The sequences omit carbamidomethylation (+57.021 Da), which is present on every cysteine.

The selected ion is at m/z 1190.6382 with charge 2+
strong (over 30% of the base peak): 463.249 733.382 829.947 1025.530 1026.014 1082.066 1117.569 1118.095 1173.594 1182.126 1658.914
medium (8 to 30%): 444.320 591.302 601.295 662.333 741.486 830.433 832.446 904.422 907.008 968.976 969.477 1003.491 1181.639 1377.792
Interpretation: VYAAYHQAVNHKEQPTVILAK 0.90
Modifications: none; Elemental formula: C109H170N30O30; Share of listed intensity explained: 57%; Backbone bonds with an ion: 8 of 20; Residues whose order the peaks leave open: V1-Y5, H6-A8, N10-Q14, P15-V17
Assignments: parent-NH3++ 1182.126, b(19)++ 1082.066, b(18)++ 1025.530, b(20)++ 1117.569, y(15)-NH3 1658.914, b(17)++ iso1 969.477, b(17)++ 968.976, y(7) 741.486, parent-H2O++ 1181.639, y(4) 444.320, b(9) 1003.491, b(8) 904.422, y(16)++ 907.008, y(12) 1377.792

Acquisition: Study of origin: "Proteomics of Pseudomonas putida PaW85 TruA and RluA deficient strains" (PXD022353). The sample was prepared from Pseudomonas putida KT2440. Enzyme: trypsin. The instrument in this experiment was LTQ Orbitrap XL.